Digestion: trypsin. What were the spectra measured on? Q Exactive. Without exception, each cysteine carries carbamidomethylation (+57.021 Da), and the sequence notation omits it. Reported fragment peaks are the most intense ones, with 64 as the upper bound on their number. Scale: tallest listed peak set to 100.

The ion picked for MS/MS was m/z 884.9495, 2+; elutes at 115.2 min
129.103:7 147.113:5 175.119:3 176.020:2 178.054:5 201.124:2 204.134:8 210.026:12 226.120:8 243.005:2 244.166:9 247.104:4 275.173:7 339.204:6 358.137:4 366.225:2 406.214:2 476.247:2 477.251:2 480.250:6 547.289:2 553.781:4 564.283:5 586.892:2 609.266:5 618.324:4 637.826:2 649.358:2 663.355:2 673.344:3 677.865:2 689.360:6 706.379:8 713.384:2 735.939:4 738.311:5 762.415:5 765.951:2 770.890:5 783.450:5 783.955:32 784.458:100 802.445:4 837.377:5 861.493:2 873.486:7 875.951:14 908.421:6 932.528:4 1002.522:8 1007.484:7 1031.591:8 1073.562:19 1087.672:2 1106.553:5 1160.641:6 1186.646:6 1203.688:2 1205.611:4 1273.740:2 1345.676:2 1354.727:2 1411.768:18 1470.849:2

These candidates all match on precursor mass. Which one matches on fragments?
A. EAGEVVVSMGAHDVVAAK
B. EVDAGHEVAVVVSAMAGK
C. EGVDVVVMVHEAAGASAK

B, EVDAGHEVAVVVSAMAGK.

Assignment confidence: 0.99
Peak labels: {"y1-H2O": 129.103, "y1": 147.113, "a2": 201.124, "y2": 204.134, "y3": 275.173, "y4": 406.214, "y5": 477.251, "b11^2": 553.781, "y6": 564.283, "b6": 609.266, "b13-H2O^2": 637.826, "y13^2": 649.358, "y7": 663.355, "b14-H2O^2": 673.344, "y14^2": 677.865, "y15^2": 713.384, "b7": 738.311, "y8": 762.415, "y16^2": 770.890, "b8": 837.377, "y9": 861.493, "precursor-H2O^2": 875.951, "b9": 908.421, "y10": 932.528, "b10": 1007.484, "y11": 1031.591, "b11": 1106.553, "y12": 1160.641, "b12": 1205.611, "b14-H2O": 1345.676, "y14": 1354.727}